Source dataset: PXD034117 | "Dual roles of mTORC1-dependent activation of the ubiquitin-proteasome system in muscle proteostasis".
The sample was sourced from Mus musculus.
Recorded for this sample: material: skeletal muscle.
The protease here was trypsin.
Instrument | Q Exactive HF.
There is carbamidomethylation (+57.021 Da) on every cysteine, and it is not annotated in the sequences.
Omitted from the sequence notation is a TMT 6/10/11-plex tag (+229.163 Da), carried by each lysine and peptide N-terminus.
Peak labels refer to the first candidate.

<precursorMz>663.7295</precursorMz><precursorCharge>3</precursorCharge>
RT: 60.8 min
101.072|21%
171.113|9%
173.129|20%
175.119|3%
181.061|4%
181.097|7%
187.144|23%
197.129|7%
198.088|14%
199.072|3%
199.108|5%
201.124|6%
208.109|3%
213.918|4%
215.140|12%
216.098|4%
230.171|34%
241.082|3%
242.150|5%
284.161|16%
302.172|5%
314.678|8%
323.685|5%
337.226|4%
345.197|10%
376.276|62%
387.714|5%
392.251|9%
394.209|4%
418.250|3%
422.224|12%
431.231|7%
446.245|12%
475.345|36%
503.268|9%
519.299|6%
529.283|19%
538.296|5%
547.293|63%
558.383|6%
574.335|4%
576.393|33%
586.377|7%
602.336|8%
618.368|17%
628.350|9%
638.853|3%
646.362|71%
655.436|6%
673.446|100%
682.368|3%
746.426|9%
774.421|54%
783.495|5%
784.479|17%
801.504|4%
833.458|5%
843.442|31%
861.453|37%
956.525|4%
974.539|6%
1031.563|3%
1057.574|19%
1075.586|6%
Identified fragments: 101.072 = imm(Q), 171.113 = int(PT-CO), 173.129 = int(TV-CO), 181.097 = int(PT-H2O), 187.144 = int(LT-CO), 197.129 = int(LT-H2O), 198.088 = int(QS-H2O), 199.108 = int(PT), 201.124 = int(TV), 215.140 = int(LT), 216.098 = int(QS), 230.171 = whole tag, 242.150 = int(LQ), 284.161 = int(TTV-H2O), 302.172 = int(TTV), 337.226 = y4++, 345.197 = b1+, 376.276 = y1+, 392.251 = y5-H2O++, 418.250 = a2+, 446.245 = b2+, 475.345 = y2+, 519.299 = a3+, 529.283 = b3-H2O+, 547.293 = b3+, 558.383 = y3-H2O+, 576.393 = y3+, 618.368 = a4+, 628.350 = b4-H2O+, 646.362 = b4+, 655.436 = y4-H2O+, 673.446 = y4+, 746.426 = a5+, 774.421 = b5+, 783.495 = y5-H2O+, 784.479 = y5-NH3+, 801.504 = y5+, 833.458 = a6+, 843.442 = b6-H2O+, 861.453 = b6+, 956.525 = b7-H2O+, 974.539 = b7+, 1057.574 = b8-H2O+, 1075.586 = b8+
First choice: DTTVQSLTLQPTVK (confidence 0.99)
PTMs: only the fixed ones
Molecular formula: C82[13C]8H155N19[15N]2O28
Calculated mass: 1988.1560 Da
Precursor error: +5.4 ppm
Cleavages seen: 13 of 13
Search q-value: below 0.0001
From protein: von Willebrand factor A domain-containing protein 8 (Vwa8, Q8CC88)
Residues: 809-822
Order not shown by the fragments: none